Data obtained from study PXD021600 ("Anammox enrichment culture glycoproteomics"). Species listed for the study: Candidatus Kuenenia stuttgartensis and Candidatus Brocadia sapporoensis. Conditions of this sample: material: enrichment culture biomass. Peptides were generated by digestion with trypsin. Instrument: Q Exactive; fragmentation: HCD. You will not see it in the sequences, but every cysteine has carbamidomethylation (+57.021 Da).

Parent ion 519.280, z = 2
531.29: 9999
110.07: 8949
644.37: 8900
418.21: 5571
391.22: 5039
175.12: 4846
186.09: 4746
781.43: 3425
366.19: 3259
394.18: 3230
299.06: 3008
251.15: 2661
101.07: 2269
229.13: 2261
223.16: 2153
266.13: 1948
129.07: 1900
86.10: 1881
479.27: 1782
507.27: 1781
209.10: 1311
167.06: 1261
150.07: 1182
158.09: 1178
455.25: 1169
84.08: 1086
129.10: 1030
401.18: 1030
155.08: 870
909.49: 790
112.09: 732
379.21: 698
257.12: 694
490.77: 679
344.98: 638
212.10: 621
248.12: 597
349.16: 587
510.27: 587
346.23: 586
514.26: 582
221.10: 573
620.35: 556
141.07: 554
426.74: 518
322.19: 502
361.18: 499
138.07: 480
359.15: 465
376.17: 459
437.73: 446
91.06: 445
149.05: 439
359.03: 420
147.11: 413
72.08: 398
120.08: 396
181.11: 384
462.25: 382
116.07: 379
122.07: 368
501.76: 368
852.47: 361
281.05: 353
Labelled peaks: 86.10 (L/I immonium); 101.07 (a2); 110.07 (H immonium); 112.09 (R-NH3 immonium); 129.07 (b2); 158.09 (a3); 175.12 (y1); 181.11 (AH-CO internal); 186.09 (b3); 209.10 (AH internal); 223.16 (HL-CO internal); 229.13 (a4); 251.15 (HL internal); 257.12 (b4); 266.13 (GAH internal); 322.19 (AHL internal); 361.18 (y3); 366.19 (a5); 376.17 (b5-H2O); 379.21 (GAHL internal); 391.22 (y7^2); 394.18 (b5); 401.18 (y4-NH3); 418.21 (y4); 426.74 (y8^2); 455.25 (y9^2); 479.27 (a6); 490.77 (y10^2); 507.27 (b6); 510.27 (prec-H2O^2); 514.26 (y5-NH3); 531.29 (y5); 620.35 (b7); 644.37 (y6); 781.43 (y7); 852.47 (y8); 909.49 (y9)
Suggested sequence: GAGAHLLGGER
Confidence: firm, 99%
Chemical formula: C43H72N16O14; Theoretical neutral mass: 1036.5414 Da; Explained intensity: 83%; Protein match: Hydrazine synthase subunit alpha (kuste2861, Q1Q0T2); Position in protein: 508-518; Precursor neutral mass: 1036.545 Da; Cleavage: one end was not made by the enzyme; Residues the ladder does not order: G9-E10